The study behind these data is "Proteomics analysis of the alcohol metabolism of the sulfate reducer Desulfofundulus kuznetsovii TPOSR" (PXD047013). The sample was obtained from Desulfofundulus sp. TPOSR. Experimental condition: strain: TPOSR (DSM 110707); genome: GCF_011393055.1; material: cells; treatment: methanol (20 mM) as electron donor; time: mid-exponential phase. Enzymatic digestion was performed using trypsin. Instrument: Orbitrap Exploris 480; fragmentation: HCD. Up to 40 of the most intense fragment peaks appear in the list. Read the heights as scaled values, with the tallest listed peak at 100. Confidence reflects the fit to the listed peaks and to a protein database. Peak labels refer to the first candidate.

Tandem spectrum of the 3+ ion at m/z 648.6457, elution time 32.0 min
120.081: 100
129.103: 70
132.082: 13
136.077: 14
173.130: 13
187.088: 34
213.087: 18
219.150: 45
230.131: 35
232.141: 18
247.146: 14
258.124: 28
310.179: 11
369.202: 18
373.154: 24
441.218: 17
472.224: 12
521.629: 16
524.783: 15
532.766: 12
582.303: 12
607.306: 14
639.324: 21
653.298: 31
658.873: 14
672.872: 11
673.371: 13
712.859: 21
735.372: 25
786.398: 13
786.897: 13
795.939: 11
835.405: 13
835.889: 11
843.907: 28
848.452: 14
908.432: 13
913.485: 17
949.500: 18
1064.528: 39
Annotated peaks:
F immonium 120.08
a2 230.13
y2 232.14
b2 258.12
y3 369.20
b3 373.15
y9++ 532.77
y10++ 582.30
y5 607.31
y11++ 639.32
y12++ 712.86
y6 735.37
y13++ 786.40
y13++ isotope 786.90
y14++ 843.91
y7 848.45
y8 949.50
y9 1064.53
Likeliest peptide: AWDFFNVDTIQTHHGR - confident, 99%
Theoretical neutral mass: 1942.9074 Da
Precursor mass error: +4.0 ppm
Intensity explained: 51%
From protein: 2-oxoglutarate ferredoxin oxidoreductase subunit beta (SAMN02745219_02101, A0A1M6HU90)
Peptide ends: one end was not made by the enzyme
Stretches of unproven order: A1-W2, T12-H13, G15-R16